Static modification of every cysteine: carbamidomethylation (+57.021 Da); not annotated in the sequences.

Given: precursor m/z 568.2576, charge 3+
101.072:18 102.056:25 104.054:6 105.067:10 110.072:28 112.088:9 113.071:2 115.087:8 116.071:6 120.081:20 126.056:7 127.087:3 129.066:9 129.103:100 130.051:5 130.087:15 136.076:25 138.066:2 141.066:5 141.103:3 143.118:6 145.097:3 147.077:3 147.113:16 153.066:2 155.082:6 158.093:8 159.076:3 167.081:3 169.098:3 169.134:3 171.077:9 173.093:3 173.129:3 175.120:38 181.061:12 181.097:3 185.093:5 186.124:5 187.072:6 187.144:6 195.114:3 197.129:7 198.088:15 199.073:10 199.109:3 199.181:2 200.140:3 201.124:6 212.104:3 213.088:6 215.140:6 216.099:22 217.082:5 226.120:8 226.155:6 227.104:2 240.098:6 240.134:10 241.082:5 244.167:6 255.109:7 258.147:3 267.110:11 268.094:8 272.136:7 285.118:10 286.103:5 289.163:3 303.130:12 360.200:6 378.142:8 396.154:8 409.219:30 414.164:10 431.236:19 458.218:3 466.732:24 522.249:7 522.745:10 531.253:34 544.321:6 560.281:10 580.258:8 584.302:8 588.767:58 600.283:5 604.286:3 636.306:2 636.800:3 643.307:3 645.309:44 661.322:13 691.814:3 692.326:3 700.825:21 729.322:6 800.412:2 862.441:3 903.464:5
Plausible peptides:
#1 (-17.03)-QSSQLDEDRTEAANR, 0.99
PTMs: cyclisation to pyroglutamate on the N-terminus
Formula: C66H107N23O30
Precursor mass error: -2.6 ppm
Share of listed intensity explained: 51%
Bonds covered: 13 of 14
Protein's organism: Homo sapiens
Precursor neutral mass: 1701.751 Da
Residues whose order the peaks leave open: Q1-S2
Peak identities: {"immonium Q": 101.072, "immonium E": 102.056, "immonium R-NH3": 112.088, "y1-NH3": 158.093, "a2": 171.077, "y1": 175.120, "b2-H2O": 181.061, "internal SQ-H2O": 198.088, "b2": 199.073, "internal SQ": 216.099, "b3-H2O": 268.094, "y2-NH3": 272.136, "internal SSQ-H2O": 285.118, "b3": 286.103, "y2": 289.163, "internal SSQ": 303.130, "y3": 360.200, "b4-H2O": 396.154, "y7(2+)": 409.219, "b4": 414.164, "y4": 431.236, "y8-NH3(2+)": 458.218, "y8(2+)": 466.732, "y9-H2O(2+)": 522.249, "y9-NH3(2+)": 522.745, "y9(2+)": 531.253, "y5": 560.281, "y10-NH3(2+)": 580.258, "y10(2+)": 588.767, "y11-H2O(2+)": 636.306, "y11-NH3(2+)": 636.800, "y11(2+)": 645.309, "y6": 661.322, "y12-NH3(2+)": 700.825}

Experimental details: Sample source (organism): Homo sapiens. Protease for the digest: trypsin. Fragmentation method: HCD.